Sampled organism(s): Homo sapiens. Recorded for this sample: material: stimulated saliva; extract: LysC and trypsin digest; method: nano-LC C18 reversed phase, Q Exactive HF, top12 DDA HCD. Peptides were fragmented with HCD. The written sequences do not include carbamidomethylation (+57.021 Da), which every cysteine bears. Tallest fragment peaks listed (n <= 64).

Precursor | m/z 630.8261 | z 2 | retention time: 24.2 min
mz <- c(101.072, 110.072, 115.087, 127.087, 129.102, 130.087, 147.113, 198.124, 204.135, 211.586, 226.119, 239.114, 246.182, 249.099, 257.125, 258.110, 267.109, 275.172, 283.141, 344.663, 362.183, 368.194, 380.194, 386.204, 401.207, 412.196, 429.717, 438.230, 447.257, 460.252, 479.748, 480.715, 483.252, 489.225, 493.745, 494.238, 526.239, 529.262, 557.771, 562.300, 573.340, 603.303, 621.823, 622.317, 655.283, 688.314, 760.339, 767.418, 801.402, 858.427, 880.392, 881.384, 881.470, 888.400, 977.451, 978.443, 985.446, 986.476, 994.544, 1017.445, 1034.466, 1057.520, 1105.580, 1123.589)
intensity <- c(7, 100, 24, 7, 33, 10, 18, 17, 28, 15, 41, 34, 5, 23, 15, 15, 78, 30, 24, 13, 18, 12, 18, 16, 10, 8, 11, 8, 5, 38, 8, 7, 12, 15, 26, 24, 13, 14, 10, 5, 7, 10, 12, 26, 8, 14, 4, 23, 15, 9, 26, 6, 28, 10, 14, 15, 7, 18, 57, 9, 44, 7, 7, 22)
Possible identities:
#1 HEINHGIGQAGK | 98%
Theoretical neutral mass: 1259.6371 Da | Error: +0.4 ppm | Intensity explained: 68% | Protein match: Suprabasin (SBSN, Q6UWP8) | Position in protein: 99-110 | Species: Homo sapiens
Assigned peaks: 110.072 (immonium H); 267.109 (b2); 994.544 (y10); 460.252 (y5); 239.114 (a2); 129.102 (y1-H2O); 275.172 (y3); 881.470 (y9); 204.135 (y2); 493.745 (b9++); 622.317 (parent-NH3++); 494.238 (b4); 767.418 (y8); 249.099 (b2-H2O); 1123.589 (y11); 986.476 (b9); 362.183 (b3-H2O); 147.113 (y1); 380.194 (b3); 386.204 (y4-NH3); 257.125 (int(GQA)); 801.402 (b7); 529.262 (b10++); 688.314 (b6); 344.663 (b6++); 621.823 (parent-H2O++); 429.717 (b8++); 557.771 (b11++); 401.207 (b7++); 130.087 (y1-NH3); 858.427 (b8); 573.340 (y6); 101.072 (immonium Q); 1105.580 (y11-H2O); 1057.520 (b10); 562.300 (y11++)